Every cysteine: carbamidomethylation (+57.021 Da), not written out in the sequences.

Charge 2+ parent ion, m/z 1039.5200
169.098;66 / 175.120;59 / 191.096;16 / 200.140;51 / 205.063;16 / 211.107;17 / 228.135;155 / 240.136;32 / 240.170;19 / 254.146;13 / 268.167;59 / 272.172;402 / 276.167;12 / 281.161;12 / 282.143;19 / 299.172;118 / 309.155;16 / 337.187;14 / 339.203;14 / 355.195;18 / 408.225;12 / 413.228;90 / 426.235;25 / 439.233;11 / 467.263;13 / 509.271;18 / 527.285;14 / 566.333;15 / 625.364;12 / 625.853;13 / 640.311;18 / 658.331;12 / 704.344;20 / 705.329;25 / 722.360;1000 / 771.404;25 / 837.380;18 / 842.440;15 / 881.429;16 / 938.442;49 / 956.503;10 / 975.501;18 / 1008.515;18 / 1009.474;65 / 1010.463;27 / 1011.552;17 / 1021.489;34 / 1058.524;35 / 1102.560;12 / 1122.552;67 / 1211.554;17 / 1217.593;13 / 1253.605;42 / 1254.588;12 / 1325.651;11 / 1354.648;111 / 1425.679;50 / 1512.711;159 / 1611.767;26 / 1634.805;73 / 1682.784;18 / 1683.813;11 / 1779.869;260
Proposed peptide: NLAPAVSATMLATDPPDHTR
ID confidence: secure, 99%
Elemental formula: C88H144N26O30S; Precursor error: -0.4 ppm; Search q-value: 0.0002; Species: Streptomyces rimosus; Residues whose order the peaks leave open: N1-L2, P4-A5, P15-D17
Marked peaks: int. AP = 169.10, y1 = 175.12, a2 = 200.14, b2-NH3 = 211.11, b2 = 228.14, int. APA = 240.14, int. PAV = 268.17, y2 = 276.17, b3-H2O = 281.16, b3-NH3 = 282.14, b3 = 299.17, int. APAV = 339.20, int. PAVS = 355.20, y3 = 413.23, int. PAVSA = 426.24, b5 = 467.26, int. PAVSAT = 527.29, b6 = 566.33, y6-H2O = 704.34, y6-NH3 = 705.33, y6 = 722.36, y7 = 837.38, y17-H2O++ = 881.43, y8 = 938.44, b10 = 956.50, y9 = 1009.47, y10 = 1122.55, y11 = 1253.61, y12 = 1354.65, y13 = 1425.68, y14 = 1512.71, y15 = 1611.77, y17 = 1779.87

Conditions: The material is from Streptomyces rimosus subsp. rimosus. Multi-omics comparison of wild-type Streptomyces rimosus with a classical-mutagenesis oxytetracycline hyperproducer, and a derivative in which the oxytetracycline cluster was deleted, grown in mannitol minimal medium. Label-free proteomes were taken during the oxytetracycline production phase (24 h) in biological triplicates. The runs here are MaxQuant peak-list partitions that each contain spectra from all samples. Sample conditions: material: cells. Cleaved with trypsin. Tandem mass spectra were obtained on Q Exactive HF. These are deconvoluted peaks, so an ion of higher charge, the precursor included, can appear at its 1+ m/z.